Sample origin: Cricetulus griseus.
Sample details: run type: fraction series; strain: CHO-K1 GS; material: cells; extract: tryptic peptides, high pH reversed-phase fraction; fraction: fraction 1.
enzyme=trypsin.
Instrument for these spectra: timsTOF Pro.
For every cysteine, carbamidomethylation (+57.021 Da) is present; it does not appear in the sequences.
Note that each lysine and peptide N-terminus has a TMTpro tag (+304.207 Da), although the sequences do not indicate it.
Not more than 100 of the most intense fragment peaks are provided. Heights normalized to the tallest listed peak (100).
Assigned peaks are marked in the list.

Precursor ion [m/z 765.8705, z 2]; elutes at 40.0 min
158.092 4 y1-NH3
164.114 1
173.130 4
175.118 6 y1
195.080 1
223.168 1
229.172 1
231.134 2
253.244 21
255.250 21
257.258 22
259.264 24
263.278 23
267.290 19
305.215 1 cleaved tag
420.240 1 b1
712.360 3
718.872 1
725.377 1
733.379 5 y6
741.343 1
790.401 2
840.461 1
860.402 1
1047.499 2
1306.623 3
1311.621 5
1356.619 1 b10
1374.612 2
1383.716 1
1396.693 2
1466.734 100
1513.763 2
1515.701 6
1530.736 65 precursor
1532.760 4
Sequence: DSGSM(ox)SLQETR (strong, 90%)
Elemental formula: C54[13C]7H104N16[15N]2O25S
Mass error: -3.4 ppm
Matched intensity: 23%
Bonds covered: 3 of 10
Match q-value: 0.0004
Residues whose order the peaks leave open: S2-M5, S6-T10